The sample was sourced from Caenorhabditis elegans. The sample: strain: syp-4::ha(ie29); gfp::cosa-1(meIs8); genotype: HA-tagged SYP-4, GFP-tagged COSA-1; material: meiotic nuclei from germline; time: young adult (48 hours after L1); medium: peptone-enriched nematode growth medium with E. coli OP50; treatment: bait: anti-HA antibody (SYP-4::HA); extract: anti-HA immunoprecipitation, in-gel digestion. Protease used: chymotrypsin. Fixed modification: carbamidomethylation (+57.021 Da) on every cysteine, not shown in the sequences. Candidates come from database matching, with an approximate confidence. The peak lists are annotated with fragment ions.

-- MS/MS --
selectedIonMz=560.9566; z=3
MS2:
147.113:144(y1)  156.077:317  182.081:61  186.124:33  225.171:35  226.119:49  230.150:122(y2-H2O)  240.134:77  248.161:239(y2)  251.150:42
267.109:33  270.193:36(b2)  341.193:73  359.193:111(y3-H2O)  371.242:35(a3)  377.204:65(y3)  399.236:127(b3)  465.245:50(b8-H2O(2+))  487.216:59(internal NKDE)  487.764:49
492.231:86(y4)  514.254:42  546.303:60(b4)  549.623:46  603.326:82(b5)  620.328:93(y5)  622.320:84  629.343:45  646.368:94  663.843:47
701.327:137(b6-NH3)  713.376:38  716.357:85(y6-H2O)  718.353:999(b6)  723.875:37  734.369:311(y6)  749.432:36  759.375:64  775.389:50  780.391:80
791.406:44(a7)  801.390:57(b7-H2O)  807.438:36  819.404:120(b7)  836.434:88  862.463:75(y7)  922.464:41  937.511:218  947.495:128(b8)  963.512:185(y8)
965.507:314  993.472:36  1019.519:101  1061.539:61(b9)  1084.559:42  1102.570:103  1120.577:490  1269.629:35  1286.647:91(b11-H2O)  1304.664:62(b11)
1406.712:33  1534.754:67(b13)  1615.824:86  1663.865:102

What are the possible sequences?
RIEFGDTKNKDETK
Match confidence: 0.99